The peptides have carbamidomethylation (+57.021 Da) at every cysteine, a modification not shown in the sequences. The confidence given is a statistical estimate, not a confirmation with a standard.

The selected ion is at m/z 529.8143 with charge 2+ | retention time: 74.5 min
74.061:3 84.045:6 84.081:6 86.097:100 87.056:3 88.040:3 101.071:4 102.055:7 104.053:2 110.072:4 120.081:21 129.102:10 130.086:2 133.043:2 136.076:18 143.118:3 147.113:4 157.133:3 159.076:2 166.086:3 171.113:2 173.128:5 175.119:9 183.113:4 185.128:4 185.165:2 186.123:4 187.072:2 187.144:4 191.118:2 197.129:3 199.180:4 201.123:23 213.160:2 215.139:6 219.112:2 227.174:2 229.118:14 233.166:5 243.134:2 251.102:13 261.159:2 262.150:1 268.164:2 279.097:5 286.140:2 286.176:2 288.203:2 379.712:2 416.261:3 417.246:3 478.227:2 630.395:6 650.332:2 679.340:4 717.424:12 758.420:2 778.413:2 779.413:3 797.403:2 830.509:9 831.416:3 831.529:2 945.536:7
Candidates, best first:
- IDLSTLQIR, high
Mods: none; Calculated monoisotopic mass: 1057.6132 Da; Error: +0.8 ppm; Intensity explained: 54%; Cleavages seen: 7 of 8; From protein: Kinase, VPS15 (GL50803_00113456, A8BAU3); Residues: 280-288; Taxon: Giardia intestinalis; Measured neutral mass: 1057.614 Da; Stretches of unproven order: T5-L6
What each peak is:
175.119 → y1+
288.203 → y2+
416.261 → y3+
630.395 → y5+
717.424 → y6+
830.509 → y7+
945.536 → y8+
229.118 → b2+
201.123 → a2+
187.144 → int TL-CO
197.129 → int TL-H2O
215.139 → int TL
74.061 → T immonium
84.045 → Q-NH3 immonium
86.097 → L/I immonium
88.040 → D immonium
101.071 → Q immonium

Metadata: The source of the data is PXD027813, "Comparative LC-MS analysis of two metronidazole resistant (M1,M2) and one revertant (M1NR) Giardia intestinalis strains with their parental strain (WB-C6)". In terms of species, the sample is from Giardia lamblia ATCC 50803. Experimental condition: material: trophozoite cells; medium: TYI-S-33; strain: WB-C6; genotype: parental, metronidazole sensitive. Digestion enzyme: trypsin. Data were collected with HCD fragmentation on Q Exactive Plus.